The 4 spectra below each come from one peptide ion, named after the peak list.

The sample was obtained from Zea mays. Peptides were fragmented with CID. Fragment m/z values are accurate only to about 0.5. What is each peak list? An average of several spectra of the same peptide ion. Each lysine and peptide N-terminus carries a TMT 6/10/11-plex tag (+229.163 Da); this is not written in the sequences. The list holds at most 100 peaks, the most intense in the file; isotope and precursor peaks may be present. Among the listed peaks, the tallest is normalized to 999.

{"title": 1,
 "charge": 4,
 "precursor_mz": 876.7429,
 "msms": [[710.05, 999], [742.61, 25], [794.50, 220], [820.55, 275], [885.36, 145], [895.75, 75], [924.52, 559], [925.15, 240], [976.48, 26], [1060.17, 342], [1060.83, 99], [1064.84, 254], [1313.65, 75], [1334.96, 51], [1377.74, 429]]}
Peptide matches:
#1 ALNEHHVLLEGTLLKPNM[Oxidation]VTPGSDSK [fairly high]
Stretches of unproven order: A1-H5, H6-E10, G11-L13, P16-S23, D24-K26
Fragment matches:
y11+	1377.74
y13++	924.52
y16++	1060.17
b5+	794.50
b14++	885.36
b15+++	710.05
b23+++	976.48

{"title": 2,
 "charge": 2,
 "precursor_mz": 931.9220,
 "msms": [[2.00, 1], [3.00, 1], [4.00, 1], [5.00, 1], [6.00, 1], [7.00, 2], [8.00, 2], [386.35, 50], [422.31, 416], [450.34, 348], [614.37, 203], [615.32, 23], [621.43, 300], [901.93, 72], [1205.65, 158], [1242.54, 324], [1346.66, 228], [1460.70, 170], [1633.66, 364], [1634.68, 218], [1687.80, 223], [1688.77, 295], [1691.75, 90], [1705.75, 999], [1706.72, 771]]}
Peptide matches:
#1 GYGGGGGYGGGYGGGGGGGGR [fairly high]
Stretches of unproven order: G1-Y2, G6-G14
Fragment matches:
y16+	1242.54
b2+	450.34
b5+	621.43
b14+	1346.66
b16+	1460.70
b20+	1688.77
y5-NH3+	386.35
y9-NH3+	614.37
a2+	422.31
y9-NH3+ isotope	615.32

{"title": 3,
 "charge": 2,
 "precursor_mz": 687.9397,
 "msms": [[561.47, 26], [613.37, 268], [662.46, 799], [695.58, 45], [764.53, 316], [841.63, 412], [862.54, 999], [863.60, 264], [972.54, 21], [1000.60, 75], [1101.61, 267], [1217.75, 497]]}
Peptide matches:
#1 VAIVTGAASK [fairly high]
Stretches of unproven order: V1-I3, V4-T5, G6-A7, A8-K10
Fragment matches:
y5+	662.46
y7+	862.54
b7+	841.63
b5-H2O+	695.58
y7+ isotope	863.60

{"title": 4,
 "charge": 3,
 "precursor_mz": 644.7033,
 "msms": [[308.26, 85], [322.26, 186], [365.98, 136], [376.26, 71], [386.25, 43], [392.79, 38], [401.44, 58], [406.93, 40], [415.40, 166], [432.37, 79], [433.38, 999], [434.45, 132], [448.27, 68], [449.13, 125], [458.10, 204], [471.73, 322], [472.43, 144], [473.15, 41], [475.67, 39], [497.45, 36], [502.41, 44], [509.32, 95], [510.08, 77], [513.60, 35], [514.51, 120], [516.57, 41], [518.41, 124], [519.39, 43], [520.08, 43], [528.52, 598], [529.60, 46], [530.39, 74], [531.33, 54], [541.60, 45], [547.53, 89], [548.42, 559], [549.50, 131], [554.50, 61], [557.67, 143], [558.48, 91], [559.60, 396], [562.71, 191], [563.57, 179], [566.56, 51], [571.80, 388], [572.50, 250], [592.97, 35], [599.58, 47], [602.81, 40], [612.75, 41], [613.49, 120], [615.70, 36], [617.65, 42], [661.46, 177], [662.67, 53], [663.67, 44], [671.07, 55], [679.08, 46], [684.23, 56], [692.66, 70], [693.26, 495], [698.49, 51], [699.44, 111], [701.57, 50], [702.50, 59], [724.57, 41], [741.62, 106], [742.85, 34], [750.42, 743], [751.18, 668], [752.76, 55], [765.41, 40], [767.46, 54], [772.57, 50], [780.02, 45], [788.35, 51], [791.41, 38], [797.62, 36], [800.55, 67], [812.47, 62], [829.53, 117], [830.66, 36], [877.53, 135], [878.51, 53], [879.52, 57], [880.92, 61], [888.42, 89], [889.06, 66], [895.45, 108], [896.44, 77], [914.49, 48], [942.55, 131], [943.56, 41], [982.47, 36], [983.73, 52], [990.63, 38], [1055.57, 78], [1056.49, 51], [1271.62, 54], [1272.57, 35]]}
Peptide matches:
#1 RQEWLLSELN[Deamidated]GK [high]
Stretches of unproven order: none
Fragment matches:
y1+	376.26
y2+	433.38
y3+	548.42
y4+	661.46
y6+	877.53
y7+	990.63
b1+	386.25
b2+	514.51
b3++	322.26
b4+	829.53
b5+	942.55
b5++	471.73
b6+	1055.57
b6++	528.52
b7++	571.80
b9++	693.26
b10++	750.42
y3-H2O+	530.39
b4-NH3+	812.47
b10-H2O++	741.62
b4++ or y2-H2O+	415.40
y2+ isotope	434.45
y3+ isotope	549.50
b4+ isotope	830.66
y6+ isotope	878.51
b5+ isotope	943.56
b6+ isotope	1056.49